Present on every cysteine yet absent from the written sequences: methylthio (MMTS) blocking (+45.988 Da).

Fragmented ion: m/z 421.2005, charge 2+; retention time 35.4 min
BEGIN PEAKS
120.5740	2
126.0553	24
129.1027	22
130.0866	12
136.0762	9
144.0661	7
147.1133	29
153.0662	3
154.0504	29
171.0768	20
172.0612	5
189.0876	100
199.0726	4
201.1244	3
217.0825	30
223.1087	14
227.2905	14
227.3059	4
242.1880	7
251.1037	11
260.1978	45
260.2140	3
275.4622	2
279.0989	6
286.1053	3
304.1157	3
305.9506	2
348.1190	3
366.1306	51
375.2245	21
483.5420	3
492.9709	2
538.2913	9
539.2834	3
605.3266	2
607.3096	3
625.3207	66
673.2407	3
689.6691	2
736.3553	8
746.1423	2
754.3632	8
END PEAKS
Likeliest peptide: SESYDLK
Estimated confidence: confident, 99%
Modified residues: none
Calculated monoisotopic mass: 840.3865 Da
Error: -0.1 ppm
Intensity explained: 77%
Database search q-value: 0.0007
Neutral mass: 840.386 Da
Residues whose order the peaks leave open: none
What each peak is:
189.09 → a(2)
625.32 → y(5)
366.13 → internal-SYD
260.20 → y(2)
217.08 → b(2)
147.11 → y(1)
129.10 → y(1)-H2O
375.22 → y(3)
223.11 → internal-SY-CO
130.09 → y(1)-NH3
251.10 → internal-SY
136.08 → immonium Y
538.29 → y(4)
754.36 → y(6)
736.36 → y(6)-H2O
242.19 → y(2)-H2O
279.10 → internal-YD
199.07 → b(2)-H2O
348.12 → internal-SYD-H2O
607.31 → y(5)-H2O
304.12 → b(3)
286.11 → b(3)-H2O

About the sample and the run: The origin of the sample is Arabidopsis thaliana. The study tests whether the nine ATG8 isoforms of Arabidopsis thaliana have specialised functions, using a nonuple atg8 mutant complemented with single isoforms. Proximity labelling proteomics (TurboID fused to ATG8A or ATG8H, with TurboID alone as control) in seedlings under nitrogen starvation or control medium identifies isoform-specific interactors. Experimental condition: strain: Col-0; material: seedlings, 7-day-old; extract: streptavidin pull-down of biotinylated proteins, on-bead trypsin digest. Digestion protease: trypsin. Instrument = Orbitrap Exploris 480; fragmentation = HCD.